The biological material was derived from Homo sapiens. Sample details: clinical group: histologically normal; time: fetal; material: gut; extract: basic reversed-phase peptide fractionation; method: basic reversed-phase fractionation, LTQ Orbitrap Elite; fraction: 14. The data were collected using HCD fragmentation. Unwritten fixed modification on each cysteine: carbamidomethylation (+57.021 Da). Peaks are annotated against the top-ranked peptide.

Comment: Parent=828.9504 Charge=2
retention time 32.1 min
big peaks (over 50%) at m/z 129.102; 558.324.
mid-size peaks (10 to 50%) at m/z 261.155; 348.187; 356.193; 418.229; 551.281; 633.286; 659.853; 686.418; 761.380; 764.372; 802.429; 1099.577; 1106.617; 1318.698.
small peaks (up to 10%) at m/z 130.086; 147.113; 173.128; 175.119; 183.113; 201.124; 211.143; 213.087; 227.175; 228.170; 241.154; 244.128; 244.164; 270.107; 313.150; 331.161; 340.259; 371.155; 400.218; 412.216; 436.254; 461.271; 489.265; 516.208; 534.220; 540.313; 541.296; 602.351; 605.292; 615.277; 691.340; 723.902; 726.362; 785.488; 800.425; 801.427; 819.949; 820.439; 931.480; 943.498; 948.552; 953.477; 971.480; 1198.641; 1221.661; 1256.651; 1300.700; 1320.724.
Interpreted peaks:
147.113	y(1)
261.155	y(2)
348.187	y(3)
461.271	y(4)
558.324	y(5)
686.418	y(6)
785.488	y(7)
948.552	y(8)
1106.617	y(10)
1318.698	y(12)
659.853	y(12)(2+)
723.902	y(13)(2+)
436.254	b(4)
551.281	b(5)
971.480	b(9)
1099.577	b(10)
129.102	y(1)-18
130.086	y(1)-17
244.128	y(2)-17
331.161	y(3)-17
540.313	y(5)-18
541.296	y(5)-17
691.340	b(7)-18
953.477	b(9)-18
183.113	a(2)
819.949	prec-18(2+)
820.439	prec-17(2+)
173.128	internal-LS-28
201.124	internal-LS
211.143	internal-PL
213.087	internal-PD
228.170	internal-VK
270.107	internal-PDG
371.155	internal-PDGT
412.216	internal-PLSN
534.220	internal-PDGTY
633.286	internal-PDGTYV
Proposed peptides:
* (-17.03)-QVKPDGTYVKPLSNK [almost certain, 99%]
Chemical formula: C75H121N19O23
Precursor mass error: -1.2 ppm
Species: Homo sapiens
Residues whose order the peaks leave open: Q1-V2, G6-T7